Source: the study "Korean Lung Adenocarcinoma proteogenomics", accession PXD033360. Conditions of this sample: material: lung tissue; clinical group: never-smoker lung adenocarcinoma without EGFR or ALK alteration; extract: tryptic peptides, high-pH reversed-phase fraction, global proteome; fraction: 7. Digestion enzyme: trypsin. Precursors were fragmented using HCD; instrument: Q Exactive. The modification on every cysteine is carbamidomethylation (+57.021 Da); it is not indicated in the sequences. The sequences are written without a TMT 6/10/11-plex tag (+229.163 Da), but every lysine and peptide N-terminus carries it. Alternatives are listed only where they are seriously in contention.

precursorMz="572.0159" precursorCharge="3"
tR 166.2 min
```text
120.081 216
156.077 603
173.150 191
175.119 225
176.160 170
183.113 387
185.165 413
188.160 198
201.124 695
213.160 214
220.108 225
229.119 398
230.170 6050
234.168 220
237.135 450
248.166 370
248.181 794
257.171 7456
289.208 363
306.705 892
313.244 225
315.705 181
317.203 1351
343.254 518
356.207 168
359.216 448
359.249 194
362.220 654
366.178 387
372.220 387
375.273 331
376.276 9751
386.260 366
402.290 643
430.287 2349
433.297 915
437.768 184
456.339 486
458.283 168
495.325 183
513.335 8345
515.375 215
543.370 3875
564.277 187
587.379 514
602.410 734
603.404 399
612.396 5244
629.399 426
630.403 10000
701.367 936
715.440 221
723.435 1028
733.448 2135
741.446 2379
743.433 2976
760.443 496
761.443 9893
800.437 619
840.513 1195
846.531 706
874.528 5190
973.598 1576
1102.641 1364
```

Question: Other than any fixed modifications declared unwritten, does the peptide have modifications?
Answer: No modification to report.

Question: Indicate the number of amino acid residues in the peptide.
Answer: Length: 11 residues.

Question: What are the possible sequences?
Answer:
- SLLSMLVEVHK (99%)

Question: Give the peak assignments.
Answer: 376.276 [y1]; 513.335 [y2]; 257.171 [y2++]; 306.705 [y3++]; 741.446 [y4]; 840.513 [y5]; 317.203 [b1]; 430.287 [b2]; 543.370 [b3]; 630.403 [b4]; 761.443 [b5]; 874.528 [b6]; 973.598 [b7]; 1102.641 [b8]; 359.249 [y1-NH3]; 495.325 [y2-H2O]; 723.435 [y4-H2O]; 362.220 [y4-H2O++]; 743.433 [b5-H2O]; 289.208 [a1]; 402.290 [a2]; 515.375 [a3]; 602.410 [a4]; 733.448 [a5]; 846.531 [a6]; 183.113 [LS-H2O internal]; 185.165 [LV-CO internal]; 201.124 [LS internal]; 213.160 [LV internal]; 229.119 [VE internal]; 237.135 [VH internal]; 366.178 [EVH internal]; 230.170 [intact tag]

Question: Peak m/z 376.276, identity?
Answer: mz=376.276; ion=y1; description=the last residue (K), charge 1+